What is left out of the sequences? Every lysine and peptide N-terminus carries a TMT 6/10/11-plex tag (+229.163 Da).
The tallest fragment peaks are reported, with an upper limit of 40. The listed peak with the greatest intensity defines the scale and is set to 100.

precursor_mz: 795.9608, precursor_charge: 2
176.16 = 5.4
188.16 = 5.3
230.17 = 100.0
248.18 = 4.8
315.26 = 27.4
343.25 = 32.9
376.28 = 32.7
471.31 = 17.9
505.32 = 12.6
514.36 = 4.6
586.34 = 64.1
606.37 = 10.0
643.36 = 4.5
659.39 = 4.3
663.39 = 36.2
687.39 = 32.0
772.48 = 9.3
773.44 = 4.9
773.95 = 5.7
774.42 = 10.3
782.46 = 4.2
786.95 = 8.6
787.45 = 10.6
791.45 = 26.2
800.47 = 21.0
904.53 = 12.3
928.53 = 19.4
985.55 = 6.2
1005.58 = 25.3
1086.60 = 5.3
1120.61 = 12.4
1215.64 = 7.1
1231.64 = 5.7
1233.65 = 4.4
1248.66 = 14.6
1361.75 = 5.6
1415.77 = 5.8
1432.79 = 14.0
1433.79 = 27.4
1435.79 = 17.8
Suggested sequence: IQDTIQGTEK, 0.99
PTMs: only the fixed ones
Elemental formula: C63[13C]8H121N15[15N]2O23
Theoretical neutral mass: 1589.9030 Da
Precursor mass error: +2.5 ppm
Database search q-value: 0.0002
Measured neutral mass: 1589.907 Da
Order taken from the database: none
Assigned peaks: 230.17: tag ion, 315.26: a1, 343.25: b1, 376.28: y1, 471.31: b2, 505.32: y2, 586.34: b3, 606.37: y3, 659.39: a4, 663.39: y4, 687.39: b4, 772.48: a5, 773.44: y5-H2O, 774.42: y5-NH3, 782.46: b5-H2O, 786.95: prec-H2O++, 787.45: prec-NH3++, 791.45: y5, 800.47: b5, 904.53: y6, 928.53: b6, 985.55: b7, 1005.58: y7, 1086.60: b8, 1120.61: y8, 1215.64: b9, 1231.64: y9-NH3, 1248.66: y9

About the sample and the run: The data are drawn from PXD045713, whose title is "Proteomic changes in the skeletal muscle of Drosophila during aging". Species of origin: Drosophila melanogaster. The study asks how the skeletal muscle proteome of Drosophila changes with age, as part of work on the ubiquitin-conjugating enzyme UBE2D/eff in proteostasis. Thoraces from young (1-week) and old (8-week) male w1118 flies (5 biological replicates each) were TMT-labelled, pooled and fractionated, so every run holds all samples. The sample: run type: fraction series; strain: w1118; material: thorax (skeletal muscle), male; mixed conditions: age 1 week and 8 weeks; fraction: 14. Digestion of the proteins employed trypsin. Acquisition: HCD on Orbitrap Fusion.